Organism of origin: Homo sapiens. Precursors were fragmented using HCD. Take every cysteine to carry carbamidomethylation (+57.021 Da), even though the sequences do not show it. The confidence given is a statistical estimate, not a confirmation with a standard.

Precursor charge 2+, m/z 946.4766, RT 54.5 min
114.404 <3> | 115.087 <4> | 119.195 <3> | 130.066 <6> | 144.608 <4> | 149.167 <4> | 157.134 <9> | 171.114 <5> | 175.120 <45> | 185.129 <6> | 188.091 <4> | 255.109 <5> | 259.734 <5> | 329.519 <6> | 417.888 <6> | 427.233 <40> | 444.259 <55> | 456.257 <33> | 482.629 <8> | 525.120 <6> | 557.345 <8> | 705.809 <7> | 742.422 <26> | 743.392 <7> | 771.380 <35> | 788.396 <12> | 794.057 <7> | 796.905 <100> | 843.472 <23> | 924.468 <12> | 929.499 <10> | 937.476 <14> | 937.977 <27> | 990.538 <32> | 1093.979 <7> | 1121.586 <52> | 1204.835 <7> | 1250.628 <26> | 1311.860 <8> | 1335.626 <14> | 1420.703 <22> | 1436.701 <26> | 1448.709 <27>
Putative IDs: {"ALDRWEMFTGQLPATR": "99%"}
Explained intensity: 83%
Cleavages seen: 11 of 15
From protein: Archaemetzincin-1 (AMZ1, Q400G9)
Species: Homo sapiens
Precursor neutral mass: 1890.939 Da
Explained peaks: {"y1": 175.120, "y4": 444.259, "y5": 557.345, "y7": 742.422, "y8": 843.472, "y9": 990.538, "y10": 1121.586, "y11": 1250.628, "y12": 1436.701, "y13 2+": 796.905, "b2": 185.129, "b4": 456.257, "b6": 771.380, "b11": 1335.626, "b12": 1448.709, "y4-NH3": 427.233, "y13-NH3 2+": 788.396, "a2": 157.134, "a6": 743.392, "a12": 1420.703, "p-H2O 2+": 937.476, "p-NH3 2+": 937.977}